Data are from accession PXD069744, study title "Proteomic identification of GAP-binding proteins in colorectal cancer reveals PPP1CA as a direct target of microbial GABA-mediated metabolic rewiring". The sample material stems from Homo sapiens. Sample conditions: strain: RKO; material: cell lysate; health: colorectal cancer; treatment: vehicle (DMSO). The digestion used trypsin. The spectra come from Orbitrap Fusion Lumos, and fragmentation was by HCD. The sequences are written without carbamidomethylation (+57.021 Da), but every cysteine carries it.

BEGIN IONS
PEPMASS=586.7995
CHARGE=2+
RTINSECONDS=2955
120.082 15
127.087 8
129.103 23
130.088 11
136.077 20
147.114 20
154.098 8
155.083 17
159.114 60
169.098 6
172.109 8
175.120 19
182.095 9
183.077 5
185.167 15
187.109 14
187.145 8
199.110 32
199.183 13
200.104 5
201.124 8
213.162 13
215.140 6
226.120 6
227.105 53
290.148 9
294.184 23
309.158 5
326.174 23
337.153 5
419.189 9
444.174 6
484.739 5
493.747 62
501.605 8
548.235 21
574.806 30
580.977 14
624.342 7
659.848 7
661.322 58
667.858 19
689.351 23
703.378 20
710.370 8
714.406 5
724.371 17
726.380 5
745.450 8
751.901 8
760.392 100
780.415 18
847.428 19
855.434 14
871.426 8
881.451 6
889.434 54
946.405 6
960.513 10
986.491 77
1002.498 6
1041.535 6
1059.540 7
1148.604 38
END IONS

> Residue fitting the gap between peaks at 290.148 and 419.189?
Spacing 129.041 -> glutamate (E), residue mass 129.043.

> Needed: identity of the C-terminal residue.
Arginine, symbol R.

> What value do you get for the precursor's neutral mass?
Mass (neutral) 1171.584 Da, computed as (m/z − 1.00728) × 2.

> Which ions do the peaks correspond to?
175.12: y1 +R; 290.15: y2 +D; 419.19: y3 +E; 548.24: y4 +E; 661.32: y5 +L; 760.39: y6 +V; 889.43: y7 +E; 986.49: y8 +P; 493.75: y8²⁺; 187.11: b2 +SV; 871.43: y7-H2O; 484.74: y8-H2O²⁺; 169.10: b2-H2O; 159.11: a2; 185.17: VL-CO internal; 199.11: PE-CO internal; 213.16: VL internal; 227.11: PE internal; 326.17: VPE internal

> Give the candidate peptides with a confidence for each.
SVPEVLEEDR - 99%

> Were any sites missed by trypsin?
Missed cleavages: none.

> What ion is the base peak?
For m/z 760.392, the assignment is y6: the last 6 residues (VLEEDR), charge 1+.